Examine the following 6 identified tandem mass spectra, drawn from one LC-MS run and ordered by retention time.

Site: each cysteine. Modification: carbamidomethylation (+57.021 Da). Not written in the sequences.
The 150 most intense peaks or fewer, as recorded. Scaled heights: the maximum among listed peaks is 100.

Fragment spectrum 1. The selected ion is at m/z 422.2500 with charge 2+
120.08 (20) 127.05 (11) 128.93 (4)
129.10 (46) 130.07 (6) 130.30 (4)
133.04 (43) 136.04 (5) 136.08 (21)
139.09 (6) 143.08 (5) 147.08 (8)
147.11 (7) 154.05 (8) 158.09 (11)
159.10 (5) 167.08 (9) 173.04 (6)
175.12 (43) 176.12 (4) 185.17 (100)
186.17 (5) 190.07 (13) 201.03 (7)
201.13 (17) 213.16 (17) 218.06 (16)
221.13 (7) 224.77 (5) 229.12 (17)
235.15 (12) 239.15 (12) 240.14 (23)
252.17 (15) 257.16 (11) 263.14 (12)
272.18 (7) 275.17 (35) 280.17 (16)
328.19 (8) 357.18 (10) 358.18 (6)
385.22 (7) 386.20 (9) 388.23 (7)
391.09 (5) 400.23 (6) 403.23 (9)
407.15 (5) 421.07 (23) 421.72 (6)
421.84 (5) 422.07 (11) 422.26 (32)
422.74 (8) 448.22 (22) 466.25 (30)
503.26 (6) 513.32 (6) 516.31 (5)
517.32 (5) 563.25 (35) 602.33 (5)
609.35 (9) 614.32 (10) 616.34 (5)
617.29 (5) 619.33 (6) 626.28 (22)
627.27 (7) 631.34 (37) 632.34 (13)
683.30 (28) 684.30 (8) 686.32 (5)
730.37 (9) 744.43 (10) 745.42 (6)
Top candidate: VIDLQKQ
Match probability: 0.99
Precursor error: -0.9 ppm; Intensity explained: 28%
Ion assignments: 147.08 is y1, 185.17 is a2, 186.17 is a2 isotope, 213.16 is b2, 257.16 is y2-H2O, 275.17 is y2, 328.19 is b3, 357.18 is int(DLQ), 385.22 is y3-H2O, 386.20 is y3-NH3, 403.23 is y3, 516.31 is y4, 614.32 is y5-NH3, 631.34 is y5, 632.34 is y5 isotope, 744.43 is y6

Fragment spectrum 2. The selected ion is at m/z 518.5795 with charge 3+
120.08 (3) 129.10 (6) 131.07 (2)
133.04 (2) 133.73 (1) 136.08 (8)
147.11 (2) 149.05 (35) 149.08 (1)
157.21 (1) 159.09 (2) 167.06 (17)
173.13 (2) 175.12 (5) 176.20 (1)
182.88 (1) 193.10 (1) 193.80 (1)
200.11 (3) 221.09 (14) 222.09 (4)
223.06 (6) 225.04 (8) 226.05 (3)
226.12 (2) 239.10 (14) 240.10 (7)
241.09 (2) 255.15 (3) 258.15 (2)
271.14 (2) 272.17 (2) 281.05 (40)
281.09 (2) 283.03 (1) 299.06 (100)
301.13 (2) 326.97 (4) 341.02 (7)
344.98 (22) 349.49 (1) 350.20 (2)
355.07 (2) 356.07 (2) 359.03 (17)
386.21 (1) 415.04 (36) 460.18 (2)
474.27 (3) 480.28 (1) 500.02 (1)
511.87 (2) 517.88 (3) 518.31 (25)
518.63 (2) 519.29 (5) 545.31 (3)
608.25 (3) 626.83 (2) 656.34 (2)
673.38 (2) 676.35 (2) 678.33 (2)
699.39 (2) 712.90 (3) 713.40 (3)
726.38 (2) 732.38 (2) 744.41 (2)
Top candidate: QGYQMMAAQAAQQK
Match probability: 0.90
Precursor error: +2.6 ppm; Intensity explained: 6%
Ion assignments: 129.10 is y1-H2O, 136.08 is Y immonium, 147.11 is y1, 258.15 is y2-NH3, 460.18 is b4-NH3, 474.27 is y4, 545.31 is y5, 608.25 is b5, 656.34 is y6-NH3, 744.41 is y7

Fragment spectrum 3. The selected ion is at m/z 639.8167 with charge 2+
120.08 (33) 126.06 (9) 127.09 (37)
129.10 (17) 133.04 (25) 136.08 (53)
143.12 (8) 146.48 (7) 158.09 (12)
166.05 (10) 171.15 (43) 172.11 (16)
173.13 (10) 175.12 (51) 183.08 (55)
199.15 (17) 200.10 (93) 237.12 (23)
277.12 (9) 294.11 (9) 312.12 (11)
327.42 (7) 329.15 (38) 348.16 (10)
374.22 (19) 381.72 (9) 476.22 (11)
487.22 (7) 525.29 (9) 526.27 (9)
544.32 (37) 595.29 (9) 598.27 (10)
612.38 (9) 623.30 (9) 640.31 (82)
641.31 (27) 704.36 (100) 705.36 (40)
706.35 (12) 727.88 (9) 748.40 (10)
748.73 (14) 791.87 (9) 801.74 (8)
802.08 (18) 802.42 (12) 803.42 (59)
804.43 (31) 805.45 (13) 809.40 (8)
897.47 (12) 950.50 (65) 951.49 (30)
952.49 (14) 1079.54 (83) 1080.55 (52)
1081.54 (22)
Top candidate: AQEFVCGLAQR
Match probability: 0.99
Precursor error: +0.1 ppm; Intensity explained: 59%
Ion assignments: 120.08 is F immonium, 133.04 is C(cam) immonium, 158.09 is y1-NH3, 172.11 is a2, 175.12 is y1, 183.08 is b2-NH3, 200.10 is b2, 277.12 is int(EF), 312.12 is b3-NH3, 329.15 is b3, 374.22 is y3, 476.22 is b4, 544.32 is y5, 595.29 is y10-H2O++, 704.36 is y6, 705.36 is y6 isotope, 803.42 is y7, 804.43 is y7 isotope, 950.50 is y8, 1079.54 is y9, 1080.55 is y9 isotope, 1081.54 is y9 2nd isotope

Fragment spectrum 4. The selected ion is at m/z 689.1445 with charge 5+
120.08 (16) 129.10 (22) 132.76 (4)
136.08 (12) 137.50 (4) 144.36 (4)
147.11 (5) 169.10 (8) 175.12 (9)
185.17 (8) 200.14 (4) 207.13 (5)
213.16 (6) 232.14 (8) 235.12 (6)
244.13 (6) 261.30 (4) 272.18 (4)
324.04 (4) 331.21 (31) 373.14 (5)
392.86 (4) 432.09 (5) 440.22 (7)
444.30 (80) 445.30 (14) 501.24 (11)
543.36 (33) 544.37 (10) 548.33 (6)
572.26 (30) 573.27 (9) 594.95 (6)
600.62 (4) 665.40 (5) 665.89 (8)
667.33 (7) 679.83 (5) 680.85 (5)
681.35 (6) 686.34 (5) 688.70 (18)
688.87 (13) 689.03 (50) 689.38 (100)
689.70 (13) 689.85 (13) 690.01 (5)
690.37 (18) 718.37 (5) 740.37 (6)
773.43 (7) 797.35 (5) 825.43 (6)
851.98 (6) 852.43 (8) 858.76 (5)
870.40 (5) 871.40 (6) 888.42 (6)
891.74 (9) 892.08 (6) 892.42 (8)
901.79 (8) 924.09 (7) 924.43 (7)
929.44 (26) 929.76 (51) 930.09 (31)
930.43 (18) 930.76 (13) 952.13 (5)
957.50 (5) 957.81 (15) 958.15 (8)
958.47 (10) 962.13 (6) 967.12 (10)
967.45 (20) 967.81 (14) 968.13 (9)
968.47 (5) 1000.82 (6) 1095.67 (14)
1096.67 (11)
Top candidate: KDDAAAPAEVDHKDEFSASQPHPVENIVLVGR
Match probability: 0.90
Precursor error: -2.9 ppm; Intensity explained: 40%
Ion assignments: 120.08 is F immonium, 169.10 is int(AP), 175.12 is y1, 185.17 is int(IV-CO), 207.13 is int(PH-CO), 213.16 is int(IV), 232.14 is y2, 235.12 is int(PH), 244.13 is b2, 331.21 is y3, 373.14 is int(DDAA), 440.22 is int(PVEN), 444.30 is y4, 445.30 is y4 isotope, 501.24 is b5, 543.36 is y5, 544.37 is y5 isotope, 548.33 is y10++, 572.26 is b6, 573.27 is b6 isotope, 665.40 is y12++, 740.37 is b8, 825.43 is y22+++, 851.98 is y16++, 870.40 is b16++, 929.44 is b26+++, 957.50 is y26+++, 967.12 is b27+++, 967.45 is b27+++ isotope, 1095.67 is y10, 1096.67 is y10 isotope

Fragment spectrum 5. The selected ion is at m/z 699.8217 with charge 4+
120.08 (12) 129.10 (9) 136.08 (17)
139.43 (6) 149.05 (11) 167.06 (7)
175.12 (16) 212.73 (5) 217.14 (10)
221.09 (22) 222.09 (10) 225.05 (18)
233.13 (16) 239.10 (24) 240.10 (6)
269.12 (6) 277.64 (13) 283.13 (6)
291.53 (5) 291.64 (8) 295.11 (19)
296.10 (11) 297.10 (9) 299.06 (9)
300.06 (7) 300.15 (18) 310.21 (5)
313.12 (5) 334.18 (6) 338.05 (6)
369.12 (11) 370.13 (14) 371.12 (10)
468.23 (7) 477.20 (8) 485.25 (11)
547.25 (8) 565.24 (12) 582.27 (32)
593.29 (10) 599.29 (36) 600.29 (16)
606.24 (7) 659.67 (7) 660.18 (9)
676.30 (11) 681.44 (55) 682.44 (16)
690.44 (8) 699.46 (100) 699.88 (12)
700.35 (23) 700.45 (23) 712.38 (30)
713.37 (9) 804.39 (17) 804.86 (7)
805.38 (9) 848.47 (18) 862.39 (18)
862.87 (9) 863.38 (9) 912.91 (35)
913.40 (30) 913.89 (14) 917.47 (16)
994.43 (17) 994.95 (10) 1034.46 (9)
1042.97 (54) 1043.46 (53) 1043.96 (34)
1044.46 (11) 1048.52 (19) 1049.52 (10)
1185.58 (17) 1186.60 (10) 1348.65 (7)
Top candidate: KQNNNIPYTDEMYHMIKEENER
Match probability: 0.99
Precursor error: -2.4 ppm; Intensity explained: 41%
Ion assignments: 120.08 is b2-H2O++, 136.08 is Y immonium, 175.12 is y1, 291.64 is b5-NH3++, 300.15 is b5++, 468.23 is b4-NH3, 485.25 is b4, 547.25 is y4, 582.27 is b5-NH3, 593.29 is y9++, 599.29 is b5, 600.29 is b5 isotope, 606.24 is int(PYTDE), 676.30 is y5, 712.38 is b6, 804.39 is y6, 804.86 is y12++, 805.38 is y6 isotope, 862.39 is y13++, 912.91 is y14++, 913.40 is y14++ isotope, 917.47 is y7, 994.43 is y15++, 1034.46 is y16-NH3++, 1042.97 is y16++, 1048.52 is y8, 1049.52 is y8 isotope, 1185.58 is y9, 1348.65 is y10

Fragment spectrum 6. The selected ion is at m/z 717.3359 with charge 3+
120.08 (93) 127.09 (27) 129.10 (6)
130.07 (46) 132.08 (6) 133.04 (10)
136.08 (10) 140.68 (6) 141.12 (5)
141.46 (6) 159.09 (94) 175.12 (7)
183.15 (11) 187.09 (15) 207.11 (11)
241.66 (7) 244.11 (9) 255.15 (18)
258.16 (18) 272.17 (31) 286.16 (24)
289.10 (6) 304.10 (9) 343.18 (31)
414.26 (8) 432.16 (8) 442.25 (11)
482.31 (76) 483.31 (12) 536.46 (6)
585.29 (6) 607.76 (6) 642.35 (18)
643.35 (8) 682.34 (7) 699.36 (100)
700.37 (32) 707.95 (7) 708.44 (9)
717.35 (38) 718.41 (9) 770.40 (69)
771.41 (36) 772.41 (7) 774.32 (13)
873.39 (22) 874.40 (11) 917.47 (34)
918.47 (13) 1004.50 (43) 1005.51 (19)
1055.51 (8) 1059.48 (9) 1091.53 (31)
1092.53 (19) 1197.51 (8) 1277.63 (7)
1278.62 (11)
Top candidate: VWGVMGDQWSSFAGCPLPR
Match probability: 0.99
Precursor error: -0.7 ppm; Intensity explained: 78%
Ion assignments: 120.08 is F immonium, 133.04 is C(cam) immonium, 159.09 is W immonium, 175.12 is y1, 241.66 is y4++, 244.11 is int(WG), 255.15 is y2-NH3, 258.16 is a2, 272.17 is y2, 286.16 is b2, 304.10 is int(MGD), 343.18 is b3, 432.16 is int(MGDQ), 442.25 is b4, 482.31 is y4, 483.31 is y4 isotope, 642.35 is y5, 643.35 is y5 isotope, 682.34 is y6-NH3, 699.36 is y6, 700.37 is y6 isotope, 770.40 is y7, 771.41 is y7 isotope, 772.41 is y7 2nd isotope, 873.39 is b8, 874.40 is b8 isotope, 917.47 is y8, 918.47 is y8 isotope, 1004.50 is y9, 1005.51 is y9 isotope, 1059.48 is b9, 1091.53 is y10, 1092.53 is y10 isotope, 1277.63 is y11, 1278.62 is y11 isotope

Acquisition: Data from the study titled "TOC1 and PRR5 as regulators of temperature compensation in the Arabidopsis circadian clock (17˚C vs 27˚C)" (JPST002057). Biological source: Arabidopsis thaliana. The study asks how the Arabidopsis circadian clock keeps a near-24 h period across ambient temperatures, focusing on the clock repressors TOC1 and PRR5 and their temperature-dependent ubiquitination and degradation by the E3 ligase LKP2. Cleavage enzyme: trypsin. Acquisition: HCD on Orbitrap Exploris 480.